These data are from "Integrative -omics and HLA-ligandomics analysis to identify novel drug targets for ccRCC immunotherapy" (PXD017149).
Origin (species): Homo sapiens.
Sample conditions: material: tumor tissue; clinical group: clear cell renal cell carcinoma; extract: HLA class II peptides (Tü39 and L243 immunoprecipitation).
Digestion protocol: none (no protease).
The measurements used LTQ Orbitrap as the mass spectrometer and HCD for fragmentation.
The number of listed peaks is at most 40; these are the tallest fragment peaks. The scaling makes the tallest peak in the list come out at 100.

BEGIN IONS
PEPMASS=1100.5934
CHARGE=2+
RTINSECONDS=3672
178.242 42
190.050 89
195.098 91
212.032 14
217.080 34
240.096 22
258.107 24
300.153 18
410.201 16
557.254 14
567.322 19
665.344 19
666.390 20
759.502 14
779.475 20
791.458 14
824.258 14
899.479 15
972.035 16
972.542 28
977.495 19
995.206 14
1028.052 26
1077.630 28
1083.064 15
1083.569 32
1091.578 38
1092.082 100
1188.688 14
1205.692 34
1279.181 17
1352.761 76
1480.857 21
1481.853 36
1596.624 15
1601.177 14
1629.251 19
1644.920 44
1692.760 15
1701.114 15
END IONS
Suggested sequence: EQLGEYKFQNALLVRYTK, probability 99%
Modifications: none; Mass error: +1.6 ppm; Share of listed intensity explained: 47%; Backbone bonds with an ion: 9 of 17; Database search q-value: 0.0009; From protein: Albumin (ALB, P02768); Measured neutral mass: 2199.172 Da; Residues the ladder does not order: E1-Q2, L3-E5, N10-L12, R15-K18
Ions assigned: {"b(2)-H2O": 240.10, "b(2)": 258.11, "int. LGE": 300.15, "b(4)-H2O": 410.20, "b(5)": 557.25, "y(4)": 567.32, "y(5)": 666.39, "y(6)": 779.48, "y(16) 2+": 972.04, "y(16) 2+ iso1": 972.54, "y(9)": 1077.63, "precursor-H2O 2+": 1091.58, "precursor-NH3 2+": 1092.08, "y(10)": 1205.69, "y(11)": 1352.76, "y(12)": 1480.86, "y(12) iso1": 1481.85}